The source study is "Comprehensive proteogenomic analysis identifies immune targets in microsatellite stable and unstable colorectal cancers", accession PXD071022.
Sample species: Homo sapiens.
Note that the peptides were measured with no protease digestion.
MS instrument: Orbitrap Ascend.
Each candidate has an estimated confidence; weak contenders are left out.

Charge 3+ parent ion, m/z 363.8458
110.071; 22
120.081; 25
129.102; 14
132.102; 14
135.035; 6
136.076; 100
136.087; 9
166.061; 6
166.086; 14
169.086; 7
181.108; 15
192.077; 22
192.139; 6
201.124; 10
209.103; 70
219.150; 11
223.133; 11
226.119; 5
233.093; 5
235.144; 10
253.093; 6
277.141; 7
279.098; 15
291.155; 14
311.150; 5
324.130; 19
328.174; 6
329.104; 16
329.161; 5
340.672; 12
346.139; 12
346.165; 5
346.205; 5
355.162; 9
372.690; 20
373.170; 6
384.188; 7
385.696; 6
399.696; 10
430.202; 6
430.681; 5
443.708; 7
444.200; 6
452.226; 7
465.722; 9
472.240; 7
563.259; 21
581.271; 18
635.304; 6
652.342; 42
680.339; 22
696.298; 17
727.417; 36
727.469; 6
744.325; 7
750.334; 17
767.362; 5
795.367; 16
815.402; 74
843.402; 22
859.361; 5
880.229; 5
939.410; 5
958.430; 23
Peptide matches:
1. AHDKEVYDI [very high, 99%]
Modifications: none
Chemical formula: C48H72N12O17
Bond coverage: 7 of 8
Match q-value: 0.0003
Fragment matches:
132.102 → y1+
209.103 → b2+
324.130 → b3+
452.226 → b4+
581.271 → b5+
680.339 → b6+
340.672 → b6++
843.402 → b7+
958.430 → b8+
563.259 → b5-H2O+
181.108 → a2+
652.342 → a6+
815.402 → a7+
355.162 → internal DKE-H2O
373.170 → internal DKE
472.240 → internal DKEV
110.071 → immonium H
136.076 → immonium Y